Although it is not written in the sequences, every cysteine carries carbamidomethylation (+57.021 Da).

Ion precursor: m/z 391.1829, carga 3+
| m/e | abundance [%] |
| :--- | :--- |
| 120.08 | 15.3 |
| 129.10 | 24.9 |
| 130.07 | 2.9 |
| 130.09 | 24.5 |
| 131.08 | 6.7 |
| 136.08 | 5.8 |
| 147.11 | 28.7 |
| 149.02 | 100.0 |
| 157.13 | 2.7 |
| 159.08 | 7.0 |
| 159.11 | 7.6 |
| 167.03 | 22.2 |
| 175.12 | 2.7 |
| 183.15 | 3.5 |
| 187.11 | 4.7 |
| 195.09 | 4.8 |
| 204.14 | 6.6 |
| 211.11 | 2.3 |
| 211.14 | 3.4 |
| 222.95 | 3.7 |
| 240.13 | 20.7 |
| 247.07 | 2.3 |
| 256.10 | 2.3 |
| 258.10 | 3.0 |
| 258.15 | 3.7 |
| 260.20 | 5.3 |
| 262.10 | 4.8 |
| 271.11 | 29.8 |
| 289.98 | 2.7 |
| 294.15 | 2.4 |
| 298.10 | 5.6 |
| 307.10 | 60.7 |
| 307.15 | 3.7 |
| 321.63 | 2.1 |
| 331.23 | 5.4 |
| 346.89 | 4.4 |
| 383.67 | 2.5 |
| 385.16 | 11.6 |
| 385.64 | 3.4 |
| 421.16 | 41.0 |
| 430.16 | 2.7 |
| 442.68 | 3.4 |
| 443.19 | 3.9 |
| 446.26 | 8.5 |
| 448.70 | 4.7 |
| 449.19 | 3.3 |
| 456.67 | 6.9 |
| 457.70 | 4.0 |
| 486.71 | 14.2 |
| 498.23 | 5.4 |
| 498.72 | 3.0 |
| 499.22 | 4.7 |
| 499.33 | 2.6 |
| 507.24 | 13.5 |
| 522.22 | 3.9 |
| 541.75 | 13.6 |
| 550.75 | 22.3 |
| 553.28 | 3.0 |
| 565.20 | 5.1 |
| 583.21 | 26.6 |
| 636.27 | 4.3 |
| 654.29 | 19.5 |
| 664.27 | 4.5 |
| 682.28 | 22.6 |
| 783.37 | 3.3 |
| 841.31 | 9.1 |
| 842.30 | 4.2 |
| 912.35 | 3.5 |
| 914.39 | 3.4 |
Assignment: ASVMADIDALK plus a calcium ion in place of two protons (+37.947 Da), site not determined (confidence 0.90)
Measured neutral mass: 1170.527 Da
Fragment ions:
ion	m/z
y1-H2O	129.10
y1-NH3	130.09
a2	131.08
y1	147.11
b2	159.08
b3-H2O	240.13
b3	258.15
y2	260.20
y3	331.23
y7-NH3²⁺	383.67
y4	446.26
y8-H2O²⁺	448.70
y8-NH3²⁺	449.19
y8²⁺	457.70
y9-H2O²⁺	498.23
y9-NH3²⁺	498.72
y9²⁺	507.24
y10-H2O²⁺	541.75
y10²⁺	550.75
y7	783.37
b8	841.31
b9	912.35
y8	914.39

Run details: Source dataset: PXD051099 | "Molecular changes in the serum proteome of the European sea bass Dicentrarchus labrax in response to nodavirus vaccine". Sampled organism(s): Dicentrarchus labrax. Experimental condition: material: blood serum. Proteolysis was carried out with trypsin. Instrument: Orbitrap Exploris 480.